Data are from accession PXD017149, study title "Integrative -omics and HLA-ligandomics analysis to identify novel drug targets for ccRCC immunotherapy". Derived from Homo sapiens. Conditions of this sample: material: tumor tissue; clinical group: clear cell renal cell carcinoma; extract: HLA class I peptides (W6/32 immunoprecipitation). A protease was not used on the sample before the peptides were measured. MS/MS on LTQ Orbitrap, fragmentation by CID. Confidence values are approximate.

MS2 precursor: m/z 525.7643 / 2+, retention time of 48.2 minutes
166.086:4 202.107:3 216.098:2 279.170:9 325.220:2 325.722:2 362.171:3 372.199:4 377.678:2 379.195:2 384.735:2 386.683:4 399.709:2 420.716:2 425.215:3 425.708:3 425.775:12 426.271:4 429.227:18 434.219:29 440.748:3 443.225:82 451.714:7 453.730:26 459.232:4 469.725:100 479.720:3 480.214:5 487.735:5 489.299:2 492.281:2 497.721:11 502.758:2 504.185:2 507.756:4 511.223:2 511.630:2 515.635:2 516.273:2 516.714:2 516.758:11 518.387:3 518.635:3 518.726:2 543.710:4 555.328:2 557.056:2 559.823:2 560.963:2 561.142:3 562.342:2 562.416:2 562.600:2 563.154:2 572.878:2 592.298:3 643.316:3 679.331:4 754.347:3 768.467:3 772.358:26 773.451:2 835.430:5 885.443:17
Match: SQRSPSELF 0.99
Mass error: -0.1 ppm
Bond coverage: 6 of 8
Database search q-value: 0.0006
Protein match: Thyroid hormone receptor-associated protein 3 (THRAP3, Q9Y2W1)
Position in protein: 619-627
Stretches of unproven order: S1-Q2, P5-S6
What each peak is: b8^2 (443.23); b8-H2O^2 (434.22); b7 (772.36); b8 (885.44); precursor-H2O^2 (516.76); y2 (279.17); y7 (835.43); b4 (459.23); b3 (372.20); y6 (679.33); b7^2 (386.68); y1 (166.09); b6 (643.32); y5 (592.30); b7-H2O (754.35); b2 (216.10); b7-H2O^2 (377.68)